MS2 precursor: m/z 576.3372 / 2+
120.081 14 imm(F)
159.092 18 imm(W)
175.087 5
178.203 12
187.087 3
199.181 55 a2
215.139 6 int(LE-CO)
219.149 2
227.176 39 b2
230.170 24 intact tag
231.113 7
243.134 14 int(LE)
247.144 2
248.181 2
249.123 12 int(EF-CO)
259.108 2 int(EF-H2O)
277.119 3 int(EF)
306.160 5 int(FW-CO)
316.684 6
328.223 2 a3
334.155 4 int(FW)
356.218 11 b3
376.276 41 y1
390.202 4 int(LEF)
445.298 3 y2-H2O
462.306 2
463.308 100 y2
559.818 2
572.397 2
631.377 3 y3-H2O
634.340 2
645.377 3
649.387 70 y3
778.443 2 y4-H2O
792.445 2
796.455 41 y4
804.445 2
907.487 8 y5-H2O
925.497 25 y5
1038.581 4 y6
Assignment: ILEFWSK(+229.16) (prob. 0.99)
Modified residues: a TMT 6/10/11-plex tag on K7; Elemental formula: C54[13C]4H87N10[15N]O13; Calculated monoisotopic mass: 1150.6589 Da; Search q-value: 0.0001

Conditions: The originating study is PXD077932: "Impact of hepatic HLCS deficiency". The origin of the sample is Mus musculus. Experimental condition: run type: fraction series; material: liver; genotype: Hlcs floxed; time: 24 h fasted; tmt mix: eGFP-injected control and iCre-injected Hlcs liver knockout; fraction: 11. enzyme=trypsin. Tandem mass spectra were obtained on Orbitrap Fusion Lumos by means of HCD fragmentation.